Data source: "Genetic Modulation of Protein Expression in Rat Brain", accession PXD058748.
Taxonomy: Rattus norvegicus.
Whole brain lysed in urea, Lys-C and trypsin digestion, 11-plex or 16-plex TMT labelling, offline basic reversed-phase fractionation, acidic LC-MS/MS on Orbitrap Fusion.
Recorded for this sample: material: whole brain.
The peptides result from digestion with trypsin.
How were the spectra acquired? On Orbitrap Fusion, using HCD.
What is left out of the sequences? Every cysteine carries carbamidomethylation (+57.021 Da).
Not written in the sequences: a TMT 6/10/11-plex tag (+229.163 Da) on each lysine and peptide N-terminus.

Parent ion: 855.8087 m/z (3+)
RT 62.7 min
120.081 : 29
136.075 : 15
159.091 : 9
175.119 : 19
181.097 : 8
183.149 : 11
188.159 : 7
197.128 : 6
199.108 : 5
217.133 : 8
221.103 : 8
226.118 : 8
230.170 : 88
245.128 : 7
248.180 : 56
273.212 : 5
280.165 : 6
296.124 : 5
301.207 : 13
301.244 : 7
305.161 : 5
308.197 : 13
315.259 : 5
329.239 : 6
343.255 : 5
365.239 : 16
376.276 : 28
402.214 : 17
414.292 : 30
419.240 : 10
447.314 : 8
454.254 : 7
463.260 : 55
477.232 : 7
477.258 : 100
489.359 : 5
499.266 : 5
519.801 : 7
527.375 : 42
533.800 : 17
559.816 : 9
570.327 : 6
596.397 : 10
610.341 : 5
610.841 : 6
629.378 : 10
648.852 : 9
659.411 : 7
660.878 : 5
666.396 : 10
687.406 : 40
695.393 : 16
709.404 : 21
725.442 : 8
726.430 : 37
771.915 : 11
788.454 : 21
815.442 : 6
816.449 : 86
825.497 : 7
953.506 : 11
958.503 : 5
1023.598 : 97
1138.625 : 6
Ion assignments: y1 +R = 175.119, y3 +PF = 419.240, y5 +PL = 629.378, y6 +P = 726.430, y7 +V = 825.497, y9 +PT = 1023.598, y10 +D = 1138.625, b1 +A = 301.207, b2 +L = 414.292, b3 +L = 527.375, b4 +C = 687.406, b5 +E = 816.449, b6 +H = 953.506, b6^2+ = 477.258, b7^2+ +L = 533.800, b11^2+ = 771.915, y2-17 = 305.161, y3-17 = 402.214, y6-17 = 709.404, b9-18^2+ = 648.852, a1 = 273.212, a4 = 659.411, a5 = 788.454, internal-PT-18 = 181.097, internal-VP = 197.128, internal-PT = 199.108, internal-PF-28 = 217.133, internal-PF = 245.128, internal-PPL = 308.197, internal-FTLD = 477.232, internal-HLFT = 499.266, imm(F) = 120.081, intact tag = 230.170
Sequences that fit:
#1 ALLCEHLFTLDPTVPPLPFR - very strong
Modified residues: only the fixed ones
Mass error: +0.6 ppm
Intensity explained: 69%
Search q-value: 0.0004
Protein match: Fatty-acid amide hydrolase 1 (Faah, P97612)
Location: 296-315
Taxon: Rattus norvegicus
Precursor neutral mass: 2564.404 Da
Stretches of unproven order: F8-L10, P12-T13, P16-L17, P18-F19